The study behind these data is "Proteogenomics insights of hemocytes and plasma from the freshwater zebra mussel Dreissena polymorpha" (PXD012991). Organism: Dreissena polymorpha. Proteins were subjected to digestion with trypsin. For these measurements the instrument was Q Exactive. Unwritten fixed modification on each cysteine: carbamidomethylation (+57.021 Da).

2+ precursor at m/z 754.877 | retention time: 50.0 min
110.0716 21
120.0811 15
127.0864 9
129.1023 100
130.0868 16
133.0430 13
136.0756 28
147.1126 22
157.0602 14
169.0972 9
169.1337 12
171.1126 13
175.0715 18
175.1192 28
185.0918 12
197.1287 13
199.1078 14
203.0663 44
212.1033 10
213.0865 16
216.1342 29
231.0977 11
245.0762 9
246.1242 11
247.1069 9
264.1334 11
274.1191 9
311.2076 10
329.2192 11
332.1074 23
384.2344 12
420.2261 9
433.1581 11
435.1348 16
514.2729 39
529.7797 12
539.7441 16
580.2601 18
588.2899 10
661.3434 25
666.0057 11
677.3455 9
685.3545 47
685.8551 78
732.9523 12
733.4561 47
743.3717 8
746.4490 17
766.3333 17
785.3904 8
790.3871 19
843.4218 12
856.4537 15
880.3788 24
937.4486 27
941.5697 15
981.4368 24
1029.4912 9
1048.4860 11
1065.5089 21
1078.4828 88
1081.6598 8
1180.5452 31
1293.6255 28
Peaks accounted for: y1 +R at 175.12, y5 at 514.27, y6 +F at 661.34, y7 +E at 790.39, y8 +F at 937.45, y9 +Q at 1065.51, y10 +D at 1180.55, y11 +L at 1293.63, b2 +SK at 216.13, b3 +L at 329.22, y9-17 at 1048.49, b2-17 at 199.11, b3-18 at 311.21, immonium F at 120.08
First choice: SKLDQFEFPAGNR - 0.99
Molecular formula: C67H101N19O21 | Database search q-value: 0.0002 | Protein match: RRM domain-containing protein (DPMN_064743, A0A9D4CCS4) | Species: Dreissena polymorpha | Residues whose order the peaks leave open: S1-K2, P9-N12
Looks chimeric with: SDETPTNWCCLK (2+, m/z 755.82): y1 at 147.11, b2 at 203.07, b3 at 332.11, y3 at 420.23, b4 at 433.16, y4 at 580.26, y6 at 880.38, y7 at 981.44, y8 at 1078.48